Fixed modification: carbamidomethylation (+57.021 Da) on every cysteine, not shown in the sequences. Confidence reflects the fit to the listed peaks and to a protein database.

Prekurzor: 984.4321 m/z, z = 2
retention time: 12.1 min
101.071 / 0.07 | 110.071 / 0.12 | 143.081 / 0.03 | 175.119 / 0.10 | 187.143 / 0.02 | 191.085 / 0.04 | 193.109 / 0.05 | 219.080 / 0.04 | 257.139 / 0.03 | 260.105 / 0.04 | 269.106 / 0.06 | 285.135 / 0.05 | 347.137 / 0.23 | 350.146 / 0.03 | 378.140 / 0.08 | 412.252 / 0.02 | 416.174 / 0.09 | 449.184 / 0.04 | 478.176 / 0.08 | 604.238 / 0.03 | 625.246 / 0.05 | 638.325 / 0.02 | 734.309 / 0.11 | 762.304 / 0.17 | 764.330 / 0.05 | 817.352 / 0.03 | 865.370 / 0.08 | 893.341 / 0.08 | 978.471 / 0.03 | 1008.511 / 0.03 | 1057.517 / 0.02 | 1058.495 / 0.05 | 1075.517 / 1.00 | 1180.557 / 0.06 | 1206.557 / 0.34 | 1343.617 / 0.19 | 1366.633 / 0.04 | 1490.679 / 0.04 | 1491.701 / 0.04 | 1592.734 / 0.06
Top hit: SMQMFHMPITSAMQGDR
Probability correct: 0.99
Alternatives: none
Modified residues: none
Explained intensity: 84%
Cleavages seen: 10 of 16
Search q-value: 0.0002
Order not shown by the fragments: S1-M2, S11-D16
Ion assignments: 101.071 imm. Q; 110.071 imm. H; 175.119 y1+; 191.085 a2+; 219.080 b2+; 257.139 internal-FH-CO; 260.105 internal-MQ; 269.106 internal-HM; 285.135 internal-FH; 347.137 b3+; 416.174 internal-MFH; 478.176 b4+; 625.246 b5+; 734.309 a6+; 762.304 b6+; 764.330 y7+; 865.370 y8+; 893.341 b7+; 978.471 y9+; 1057.517 y10-H2O+; 1058.495 y10-NH3+; 1075.517 y10+; 1206.557 y11+; 1343.617 y12+; 1490.679 y13+

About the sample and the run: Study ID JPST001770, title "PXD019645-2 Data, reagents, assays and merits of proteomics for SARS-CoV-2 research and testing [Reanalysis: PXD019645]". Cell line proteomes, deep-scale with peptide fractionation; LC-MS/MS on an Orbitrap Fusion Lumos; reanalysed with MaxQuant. Proteins were subjected to digestion with trypsin. The mass spectrometer used for acquisition was Orbitrap Fusion Lumos.